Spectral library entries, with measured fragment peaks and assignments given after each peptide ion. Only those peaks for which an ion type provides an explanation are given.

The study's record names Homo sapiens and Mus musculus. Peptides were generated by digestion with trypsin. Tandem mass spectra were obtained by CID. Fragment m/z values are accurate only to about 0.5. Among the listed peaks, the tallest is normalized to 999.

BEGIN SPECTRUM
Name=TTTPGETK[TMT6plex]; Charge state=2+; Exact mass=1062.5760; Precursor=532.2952
#Product m/z	I	Ion
185.14	23	b2-H2O
286.10	105	b3-H2O
376.26	50	y1
380.71	999	y5²⁺
422.27	352	y6-H2O²⁺
431.30	512	y6²⁺
477.35	79	y2
523.25	270	precursor-H2O²⁺
587.33	27	b6
663.42	26	y4
760.34	365	y5
761.38	25	y5+i
861.48	28	y6
END SPECTRUM
P(correct): 99%